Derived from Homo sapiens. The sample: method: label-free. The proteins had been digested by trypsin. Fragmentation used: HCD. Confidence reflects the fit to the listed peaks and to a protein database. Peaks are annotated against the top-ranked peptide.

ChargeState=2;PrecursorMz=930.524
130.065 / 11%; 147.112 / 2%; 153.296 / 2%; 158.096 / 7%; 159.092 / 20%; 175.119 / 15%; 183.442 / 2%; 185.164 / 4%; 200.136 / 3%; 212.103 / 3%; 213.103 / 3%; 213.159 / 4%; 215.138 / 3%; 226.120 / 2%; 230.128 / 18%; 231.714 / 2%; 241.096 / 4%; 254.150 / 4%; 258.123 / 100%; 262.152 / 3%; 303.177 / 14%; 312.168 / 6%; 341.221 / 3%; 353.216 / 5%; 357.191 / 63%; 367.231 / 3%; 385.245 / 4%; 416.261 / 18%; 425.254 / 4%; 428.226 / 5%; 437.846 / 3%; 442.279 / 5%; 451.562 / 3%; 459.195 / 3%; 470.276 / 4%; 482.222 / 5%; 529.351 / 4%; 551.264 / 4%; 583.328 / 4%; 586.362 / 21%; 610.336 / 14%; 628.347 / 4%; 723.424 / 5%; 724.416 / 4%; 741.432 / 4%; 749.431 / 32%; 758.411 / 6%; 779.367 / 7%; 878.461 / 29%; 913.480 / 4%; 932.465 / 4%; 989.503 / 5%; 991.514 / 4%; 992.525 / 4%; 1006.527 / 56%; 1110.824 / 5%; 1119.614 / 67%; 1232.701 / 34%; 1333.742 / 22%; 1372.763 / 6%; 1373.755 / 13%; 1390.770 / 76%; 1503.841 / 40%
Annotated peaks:
y1 +R: 175.119
y2 +Q: 303.177
y3 +L: 416.261
y4 +L: 529.351
y5 +G: 586.362
y6 +Y: 749.431
y7 +E: 878.461
y8 +Q: 1006.527
y9 +L: 1119.614
y10 +L: 1232.701
y11 +T: 1333.742
y12 +G: 1390.770
y13 +L: 1503.841
b2 +WA: 258.123
b3 +V: 357.191
b4 +L: 470.276
b6 +GT: 628.347
b7 +L: 741.432
y8-17: 989.503
y12-18: 1372.763
y12-17: 1373.755
b6-18: 610.336
b7-18: 723.424
a2: 230.128
a4: 442.279
internal-VL-28: 185.164
internal-VL: 213.159
internal-TL: 215.138
internal-AVLG: 341.221
internal-LGTL: 385.245
imm. W: 159.092
Interpretation: WAVLGTLLQEYGLLQR
ID confidence: 0.99
Mods: none
Calculated mass: 1859.0305 Da
Explained intensity: 84%
Bond coverage: 14 of 15